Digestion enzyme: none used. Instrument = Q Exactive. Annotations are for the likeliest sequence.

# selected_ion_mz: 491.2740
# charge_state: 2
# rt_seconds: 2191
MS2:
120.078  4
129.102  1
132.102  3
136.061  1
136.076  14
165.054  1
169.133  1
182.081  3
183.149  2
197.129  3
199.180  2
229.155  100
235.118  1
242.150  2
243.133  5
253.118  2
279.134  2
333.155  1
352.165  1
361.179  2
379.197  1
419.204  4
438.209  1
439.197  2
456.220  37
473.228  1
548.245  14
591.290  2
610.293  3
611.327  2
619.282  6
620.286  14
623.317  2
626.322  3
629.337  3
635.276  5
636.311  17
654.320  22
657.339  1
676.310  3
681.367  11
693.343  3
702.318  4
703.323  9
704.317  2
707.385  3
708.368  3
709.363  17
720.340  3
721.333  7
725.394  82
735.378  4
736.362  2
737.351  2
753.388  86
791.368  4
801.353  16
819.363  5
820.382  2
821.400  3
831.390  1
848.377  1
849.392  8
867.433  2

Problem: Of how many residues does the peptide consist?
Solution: Peptide length = 9 residues.

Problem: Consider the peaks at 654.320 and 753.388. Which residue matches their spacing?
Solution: Taking the difference yields 99.068, in agreement with valine (V), residue mass 99.068.

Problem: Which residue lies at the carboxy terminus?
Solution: Leucine or isoleucine, symbol L/I.

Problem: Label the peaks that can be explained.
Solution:
132.102  y1
169.133  internal VP-28
197.129  internal VP
229.155  y2
438.209  b4-18
439.197  b4-17
456.220  b4
626.322  a6
636.311  b6-18
654.320  b6
725.394  a7
735.378  b7-18
736.362  b7-17
753.388  b7

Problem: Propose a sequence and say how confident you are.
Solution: RPSDPTVPL
Confidence in the match: high
Apparently also in the isolation window: RFDEATQL, charge 2, m/z 490.25; its peaks: b3 419.204, b4 548.245, b5 619.282, y6 676.310